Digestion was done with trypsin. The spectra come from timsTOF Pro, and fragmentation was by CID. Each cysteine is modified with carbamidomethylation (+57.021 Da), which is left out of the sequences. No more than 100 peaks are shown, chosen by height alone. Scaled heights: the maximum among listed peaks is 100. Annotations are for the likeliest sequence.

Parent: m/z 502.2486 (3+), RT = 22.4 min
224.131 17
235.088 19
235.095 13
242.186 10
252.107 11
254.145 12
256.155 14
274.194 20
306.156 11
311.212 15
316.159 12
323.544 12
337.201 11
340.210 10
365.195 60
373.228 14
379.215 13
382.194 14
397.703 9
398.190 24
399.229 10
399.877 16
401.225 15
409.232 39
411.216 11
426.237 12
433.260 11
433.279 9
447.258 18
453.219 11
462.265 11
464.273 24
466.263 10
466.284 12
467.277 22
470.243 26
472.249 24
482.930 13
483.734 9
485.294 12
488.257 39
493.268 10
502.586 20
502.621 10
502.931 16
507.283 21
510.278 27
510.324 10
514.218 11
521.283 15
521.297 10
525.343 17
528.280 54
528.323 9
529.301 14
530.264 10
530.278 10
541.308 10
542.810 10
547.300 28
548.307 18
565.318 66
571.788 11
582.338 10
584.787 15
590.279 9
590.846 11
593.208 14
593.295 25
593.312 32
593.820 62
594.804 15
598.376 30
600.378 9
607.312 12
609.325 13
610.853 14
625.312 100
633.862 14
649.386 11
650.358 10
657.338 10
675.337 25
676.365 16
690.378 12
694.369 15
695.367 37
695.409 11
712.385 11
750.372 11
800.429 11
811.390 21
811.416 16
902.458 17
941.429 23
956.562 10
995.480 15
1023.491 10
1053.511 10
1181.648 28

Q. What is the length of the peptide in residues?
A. The peptide is 12 residues long.

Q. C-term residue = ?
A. Histidine (H)

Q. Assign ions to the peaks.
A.
  409.232 y3
  510.278 y4
  625.312 y5
  811.390 y6
  252.107 b2
  365.195 b3
  464.273 b4
  565.318 b5
  995.480 b8
  675.337 b11²⁺
  235.088 b2-NH3
  547.300 b5-H2O
  337.201 a3
  548.307 b5-H2O isotope

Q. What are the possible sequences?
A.
1) NHIVTEWDTPRH | confident, 99%

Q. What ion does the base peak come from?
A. m/z 625.312, ion y5, the last 5 residues (DTPRH), charge 1+.

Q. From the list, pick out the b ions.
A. b2, b3, b4, b5, b8 and b11.

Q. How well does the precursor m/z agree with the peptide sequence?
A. Theory gives m/z 502.2479; the error is then +1.4 ppm.